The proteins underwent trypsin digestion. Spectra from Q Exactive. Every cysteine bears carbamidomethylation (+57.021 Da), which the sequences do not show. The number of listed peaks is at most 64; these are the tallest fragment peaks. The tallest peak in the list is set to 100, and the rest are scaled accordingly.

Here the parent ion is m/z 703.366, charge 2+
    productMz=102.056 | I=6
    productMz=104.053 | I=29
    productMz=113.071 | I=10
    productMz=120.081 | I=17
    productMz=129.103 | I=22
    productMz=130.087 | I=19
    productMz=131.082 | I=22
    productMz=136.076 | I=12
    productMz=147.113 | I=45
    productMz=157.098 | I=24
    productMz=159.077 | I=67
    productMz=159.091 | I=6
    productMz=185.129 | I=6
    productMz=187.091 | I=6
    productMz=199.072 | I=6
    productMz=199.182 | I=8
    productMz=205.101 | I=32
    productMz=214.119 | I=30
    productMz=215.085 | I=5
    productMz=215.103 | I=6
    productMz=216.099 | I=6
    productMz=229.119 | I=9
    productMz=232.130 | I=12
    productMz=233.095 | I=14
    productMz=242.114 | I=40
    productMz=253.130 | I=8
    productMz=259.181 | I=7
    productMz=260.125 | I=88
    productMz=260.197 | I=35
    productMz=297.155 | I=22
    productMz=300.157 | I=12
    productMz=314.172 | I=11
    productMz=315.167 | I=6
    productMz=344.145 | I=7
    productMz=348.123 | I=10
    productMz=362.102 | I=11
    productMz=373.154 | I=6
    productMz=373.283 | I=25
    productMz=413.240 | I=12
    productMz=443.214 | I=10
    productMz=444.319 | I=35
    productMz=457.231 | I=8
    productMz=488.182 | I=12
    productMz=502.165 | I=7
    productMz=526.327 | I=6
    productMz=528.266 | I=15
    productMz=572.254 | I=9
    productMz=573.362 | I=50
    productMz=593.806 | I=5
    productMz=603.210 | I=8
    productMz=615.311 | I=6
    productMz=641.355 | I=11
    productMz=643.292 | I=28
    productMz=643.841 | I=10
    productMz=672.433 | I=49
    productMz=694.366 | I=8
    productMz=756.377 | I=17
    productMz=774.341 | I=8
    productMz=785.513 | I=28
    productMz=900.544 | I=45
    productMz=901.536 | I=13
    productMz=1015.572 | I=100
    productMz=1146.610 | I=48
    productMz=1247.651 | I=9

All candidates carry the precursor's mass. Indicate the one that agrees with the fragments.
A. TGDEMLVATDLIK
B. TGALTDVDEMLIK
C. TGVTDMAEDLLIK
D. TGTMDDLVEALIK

TGTMDDLVEALIK, labeled D. Count of matched b and y ions: 5 for A, 5 for B, 5 for C and 13 for D.

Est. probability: 0.99
Fragment ions: 102.06 is imm E, 104.05 is imm M, 129.10 is y1-18, 130.09 is y1-17, 131.08 is a2, 147.11 is y1, 159.08 is b2, 185.13 is internal AL, 205.10 is internal TM-28, 215.09 is internal TM-18, 229.12 is internal DL, 232.13 is a3, 233.10 is internal TM, 242.11 is b3-18, 260.13 is b3, 260.20 is y2, 300.16 is internal VEA, 314.17 is internal EAL, 344.15 is internal DDL, 348.12 is internal TMD, 362.10 is internal MDD, 373.15 is b4-18, 373.28 is y3, 413.24 is internal LVEA, 443.21 is internal DDLV, 444.32 is y4, 457.23 is internal DLVE, 488.18 is b5-18, 573.36 is y5, 603.21 is b6-18, 643.84 is y12-18^2+, 672.43 is y6, 694.37 is precursor-18^2+, 785.51 is y7, 900.54 is y8, 1015.57 is y9, 1146.61 is y10, 1247.65 is y11